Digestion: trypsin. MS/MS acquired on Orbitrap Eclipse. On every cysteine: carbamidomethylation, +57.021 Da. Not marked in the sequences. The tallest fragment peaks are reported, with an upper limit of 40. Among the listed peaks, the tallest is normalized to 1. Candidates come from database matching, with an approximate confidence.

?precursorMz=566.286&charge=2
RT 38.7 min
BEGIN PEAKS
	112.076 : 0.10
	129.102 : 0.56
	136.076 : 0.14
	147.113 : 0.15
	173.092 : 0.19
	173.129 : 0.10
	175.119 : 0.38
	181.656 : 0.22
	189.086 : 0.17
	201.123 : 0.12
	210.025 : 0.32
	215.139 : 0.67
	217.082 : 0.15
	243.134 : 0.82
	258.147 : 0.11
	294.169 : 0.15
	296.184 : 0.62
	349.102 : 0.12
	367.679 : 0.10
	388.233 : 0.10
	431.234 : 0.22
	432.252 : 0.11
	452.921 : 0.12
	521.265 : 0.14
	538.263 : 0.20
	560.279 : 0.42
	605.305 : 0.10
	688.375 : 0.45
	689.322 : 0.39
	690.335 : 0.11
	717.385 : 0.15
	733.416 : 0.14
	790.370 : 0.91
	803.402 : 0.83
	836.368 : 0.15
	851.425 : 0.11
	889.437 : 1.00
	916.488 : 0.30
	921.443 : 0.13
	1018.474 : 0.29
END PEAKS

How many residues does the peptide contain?
10 residues.

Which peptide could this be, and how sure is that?
IEVTEEANAR
Probability: 99%
Also possible: -

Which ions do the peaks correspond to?
173.13 (VT-CO internal), 175.12 (y1), 201.12 (VT internal), 215.14 (a2), 243.13 (b2), 431.23 (y4), 560.28 (y5), 689.32 (y6), 790.37 (y7), 889.44 (y8), 1018.47 (y9)